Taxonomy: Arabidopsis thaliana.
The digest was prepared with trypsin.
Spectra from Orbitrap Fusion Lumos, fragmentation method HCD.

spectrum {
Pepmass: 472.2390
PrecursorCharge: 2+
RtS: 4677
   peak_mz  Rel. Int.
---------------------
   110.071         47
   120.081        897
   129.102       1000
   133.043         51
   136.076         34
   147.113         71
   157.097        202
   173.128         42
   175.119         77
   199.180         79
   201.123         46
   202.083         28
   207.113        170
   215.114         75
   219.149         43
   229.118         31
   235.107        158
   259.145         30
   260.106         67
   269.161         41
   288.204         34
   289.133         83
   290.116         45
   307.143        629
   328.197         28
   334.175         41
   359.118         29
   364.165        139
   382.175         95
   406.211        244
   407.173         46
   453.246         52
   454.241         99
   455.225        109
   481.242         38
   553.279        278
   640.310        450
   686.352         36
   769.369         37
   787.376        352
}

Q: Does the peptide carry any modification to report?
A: Yes. Modification entry: carbamidomethylation on C7.

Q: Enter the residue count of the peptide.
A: A total of 8 residues.

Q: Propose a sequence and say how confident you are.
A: GVFSFVC(cam)K
How sure: 99%
Not ruled out: n/a

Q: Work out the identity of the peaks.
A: 147.113: y1; 307.143: y2; 406.211: y3; 553.279: y4; 640.310: y5; 787.376: y6; 157.097: b2; 289.133: y2-H2O; 290.116: y2-NH3; 769.369: y6-H2O; 129.102: a2; 207.113: int. FS-CO; 235.107: int. FS; 260.106: int. VC(cam); 334.175: int. VFS; 364.165: int. FSF-H2O; 382.175: int. FSF; 407.173: int. FVC(cam); 481.242: int. VFSF; 120.081: imm(F); 133.043: imm(C(cam))

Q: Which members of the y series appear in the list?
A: y1, y2, y3, y4, y5 and y6.

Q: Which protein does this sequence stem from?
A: Large ribosomal subunit protein P3y (RPP3B, Q9LVC9), residues 2 to 9 (other genes whose proteins hold it: 2).